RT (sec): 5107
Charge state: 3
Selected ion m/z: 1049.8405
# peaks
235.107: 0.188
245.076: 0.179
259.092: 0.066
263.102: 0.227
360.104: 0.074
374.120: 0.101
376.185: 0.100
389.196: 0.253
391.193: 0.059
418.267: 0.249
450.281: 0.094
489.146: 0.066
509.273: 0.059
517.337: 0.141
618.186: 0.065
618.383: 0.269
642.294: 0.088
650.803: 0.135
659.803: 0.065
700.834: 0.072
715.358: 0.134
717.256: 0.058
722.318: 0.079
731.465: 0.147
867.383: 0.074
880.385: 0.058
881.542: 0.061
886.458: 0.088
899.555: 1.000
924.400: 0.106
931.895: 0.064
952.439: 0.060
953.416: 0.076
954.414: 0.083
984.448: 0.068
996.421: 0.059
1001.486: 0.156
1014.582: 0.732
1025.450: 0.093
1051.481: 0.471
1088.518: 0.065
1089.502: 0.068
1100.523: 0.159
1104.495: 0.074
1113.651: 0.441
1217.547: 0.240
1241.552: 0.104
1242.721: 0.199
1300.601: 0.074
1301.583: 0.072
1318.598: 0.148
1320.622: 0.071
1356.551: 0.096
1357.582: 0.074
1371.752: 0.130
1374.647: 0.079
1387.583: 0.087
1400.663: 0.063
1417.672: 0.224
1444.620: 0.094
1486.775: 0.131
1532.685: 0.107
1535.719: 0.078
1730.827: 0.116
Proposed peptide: TMRPTQK(carb)DSETVDEDEEVDPALTVGTIK
Assignment confidence: moderate, 80%
Other candidates: (carb)-TMRPTQKDSETVDEDEEVDPALTVGTIK - very low, 20%
Localization is not certain.
Protein's organism: Homo sapiens; Observed mass: 3146.500 Da
Peaks accounted for under the best match: 418.267 [y4]; 517.337 [y5]; 618.383 [y6]; 731.465 [y7]; 899.555 [y9]; 450.281 [y9^2]; 1014.582 [y10]; 1113.651 [y11]; 1371.752 [y13]; 1486.775 [y14]; 1730.827 [y16]; 389.196 [b3]; 715.358 [b6]; 886.458 [b7]; 1001.486 [b8]; 1088.518 [b9]; 1217.547 [b10]; 1318.598 [b11]; 659.803 [b11^2]; 1417.672 [b12]; 1532.685 [b13]; 953.416 [b16^2]; 881.542 [y9-18]; 984.448 [b8-17]; 1300.601 [b11-18]; 1301.583 [b11-17]; 650.803 [b11-18^2]; 1400.663 [b12-17]; 700.834 [b12-17^2]; 880.385 [b15-17^2]; 245.076 [DE internal]; 259.092 [EE internal]; 360.104 [DED internal]; 374.120 [EDE internal]; 489.146 [DEDE internal]

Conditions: Sample: Homo sapiens. Sample conditions: strain: LoVo. Digestion enzyme: trypsin. Fragmentation by HCD.